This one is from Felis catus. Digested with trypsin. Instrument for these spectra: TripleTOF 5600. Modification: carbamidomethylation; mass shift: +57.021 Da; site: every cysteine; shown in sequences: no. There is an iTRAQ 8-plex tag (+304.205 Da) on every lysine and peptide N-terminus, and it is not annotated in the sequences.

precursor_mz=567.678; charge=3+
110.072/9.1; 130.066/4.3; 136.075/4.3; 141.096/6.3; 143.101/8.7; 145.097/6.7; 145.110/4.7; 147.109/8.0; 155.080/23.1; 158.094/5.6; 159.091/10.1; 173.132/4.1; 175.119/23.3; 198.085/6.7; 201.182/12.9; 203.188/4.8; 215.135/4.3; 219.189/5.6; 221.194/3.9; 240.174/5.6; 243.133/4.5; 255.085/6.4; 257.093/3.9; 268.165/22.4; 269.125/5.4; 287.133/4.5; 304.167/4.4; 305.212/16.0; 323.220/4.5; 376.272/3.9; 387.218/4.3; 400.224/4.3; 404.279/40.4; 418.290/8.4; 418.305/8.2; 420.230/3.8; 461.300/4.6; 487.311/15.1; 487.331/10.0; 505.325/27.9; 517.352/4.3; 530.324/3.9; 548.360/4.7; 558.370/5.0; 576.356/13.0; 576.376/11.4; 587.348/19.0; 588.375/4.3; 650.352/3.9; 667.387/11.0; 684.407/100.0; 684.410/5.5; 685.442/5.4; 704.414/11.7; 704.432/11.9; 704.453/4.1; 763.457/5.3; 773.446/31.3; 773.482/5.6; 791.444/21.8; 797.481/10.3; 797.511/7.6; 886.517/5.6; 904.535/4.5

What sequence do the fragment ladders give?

The precursor m/z of 567.678 at charge 3+ translates to a neutral mass of 1700.012 Da.

Reading the y ions from the C-terminus, with water plus a proton (19.018) as the start:
y1 175.119: +156.101 = R
y2 304.167: +129.048 = E
y4 530.324: +226.157 = tentatively L/I + L/I
y5 587.348: +57.024 = G
y6 684.407: +97.059 = P
y7 797.481: +113.074 = L/I
From the final y ion to the whole peptide (MH+): 903.54 = residues not identified by this step

b series from the N-terminal end, starting value H+ (1.007):
b1 404.279: +403.272 = V with the terminal +304.21
b2 505.325: +101.046 = T
b3 576.356: +71.031 = A
b4 704.432: +128.076 = Q
b6 904.535: +200.103 = a gap (could be L/I + S, or T + V, in either order)

From these steps alone: VTAQ[200.103]LPG[226.157]ER. Mass does not tell L from I, so L stands for either.

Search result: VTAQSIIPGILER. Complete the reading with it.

200.103 Da is SI, whose residues add up to 200.116.
226.157 Da is IL, whose residues add up to 226.168.
The whole peptide comes to 1700.014 Da, against 1700.012 measured.

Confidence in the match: confident
Labelled peaks:
155.080,internal PG
158.094,y_1-NH3
175.119,y_1
243.133,internal LE
268.165,internal IPG
287.133,y_2-NH3
304.167,y_2
305.212,whole tag
400.224,y_3-NH3
404.279,b_1
487.311,b_2-H2O
505.325,b_2
530.324,y_4
548.360,a_3
576.356,b_3
587.348,y_5
667.387,y_6-NH3
684.407,y_6
704.432,b_4
763.457,a_5
773.446,b_5-H2O
791.444,b_5
797.481,y_7
886.517,b_6-H2O
904.535,b_6